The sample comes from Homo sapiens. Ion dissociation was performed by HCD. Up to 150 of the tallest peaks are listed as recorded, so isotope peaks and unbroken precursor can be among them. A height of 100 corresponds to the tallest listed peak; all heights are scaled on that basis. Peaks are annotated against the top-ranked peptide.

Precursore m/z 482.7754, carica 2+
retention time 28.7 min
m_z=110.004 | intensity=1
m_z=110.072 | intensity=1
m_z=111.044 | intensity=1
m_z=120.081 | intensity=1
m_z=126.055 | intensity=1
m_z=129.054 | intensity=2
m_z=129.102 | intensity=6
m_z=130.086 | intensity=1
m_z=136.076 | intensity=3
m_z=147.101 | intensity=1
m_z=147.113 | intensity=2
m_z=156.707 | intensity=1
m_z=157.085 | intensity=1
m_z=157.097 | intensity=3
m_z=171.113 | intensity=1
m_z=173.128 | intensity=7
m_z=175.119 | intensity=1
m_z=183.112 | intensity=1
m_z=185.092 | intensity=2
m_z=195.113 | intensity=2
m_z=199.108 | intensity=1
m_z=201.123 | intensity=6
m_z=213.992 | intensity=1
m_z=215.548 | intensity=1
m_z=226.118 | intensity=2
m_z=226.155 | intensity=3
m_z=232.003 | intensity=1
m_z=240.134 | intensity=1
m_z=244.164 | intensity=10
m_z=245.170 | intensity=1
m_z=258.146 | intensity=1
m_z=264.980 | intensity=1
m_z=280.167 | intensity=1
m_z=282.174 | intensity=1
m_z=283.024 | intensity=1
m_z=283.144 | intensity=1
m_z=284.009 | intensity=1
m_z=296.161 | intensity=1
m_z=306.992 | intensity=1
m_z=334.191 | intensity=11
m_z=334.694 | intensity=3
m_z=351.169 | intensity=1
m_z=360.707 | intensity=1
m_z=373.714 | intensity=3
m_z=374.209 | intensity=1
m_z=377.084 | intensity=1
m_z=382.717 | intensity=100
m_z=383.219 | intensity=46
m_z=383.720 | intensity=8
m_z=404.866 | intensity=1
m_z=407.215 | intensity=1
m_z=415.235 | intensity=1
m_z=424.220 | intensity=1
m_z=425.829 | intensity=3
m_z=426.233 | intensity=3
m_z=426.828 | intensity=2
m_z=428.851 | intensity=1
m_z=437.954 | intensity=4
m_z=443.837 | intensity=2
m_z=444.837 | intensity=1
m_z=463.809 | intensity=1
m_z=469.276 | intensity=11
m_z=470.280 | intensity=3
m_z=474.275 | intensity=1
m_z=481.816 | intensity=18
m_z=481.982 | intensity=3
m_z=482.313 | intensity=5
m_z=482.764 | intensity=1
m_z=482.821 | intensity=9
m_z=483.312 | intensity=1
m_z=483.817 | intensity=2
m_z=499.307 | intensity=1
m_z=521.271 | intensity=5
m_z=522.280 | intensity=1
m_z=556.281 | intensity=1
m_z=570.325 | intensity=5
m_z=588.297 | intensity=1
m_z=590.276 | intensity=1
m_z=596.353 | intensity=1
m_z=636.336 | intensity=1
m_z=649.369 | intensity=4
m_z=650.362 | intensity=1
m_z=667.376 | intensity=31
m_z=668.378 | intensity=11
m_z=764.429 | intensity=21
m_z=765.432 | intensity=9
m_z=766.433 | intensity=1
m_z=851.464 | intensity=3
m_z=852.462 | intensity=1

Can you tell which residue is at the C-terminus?
K = lysine.

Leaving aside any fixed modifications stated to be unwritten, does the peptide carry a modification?
No, none to report.

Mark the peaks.
147.113 = y_1; 244.164 = y_2; 469.276 = y_4; 570.325 = y_5; 667.376 = y_6; 334.191 = y_6^2; 764.429 = y_7; 382.717 = y_7^2; 851.464 = y_8; 426.233 = y_8^2; 201.123 = b_2; 129.102 = y_1-18; 130.086 = y_1-17; 226.155 = y_2-18; 649.369 = y_6-18; 373.714 = y_7-18^2; 374.209 = y_7-17^2; 183.112 = b_2-18; 280.167 = b_3-18; 173.128 = a_2; 157.097 = internal SP-28; 171.113 = internal PT-28; 185.092 = internal SP; 195.113 = internal PP; 199.108 = internal PT; 226.118 = internal PQ; 296.161 = internal PPT; 424.220 = internal PTPQ; 521.271 = internal PPTPQ; 245.170 = y_2 13C; 334.694 = y_6^2 13C; 383.219 = y_7^2 13C; 383.720 = y_7^2 13C2; 470.280 = y_4 13C; 668.378 = y_6 13C; 765.432 = y_7 13C; 766.433 = y_7 13C2; 852.462 = y_8 13C

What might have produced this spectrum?
ISPPTPQPK
Confidence: 0.99

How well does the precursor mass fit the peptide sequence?
The calculated value is m/z 482.7767, and the resulting error is -2.8 ppm.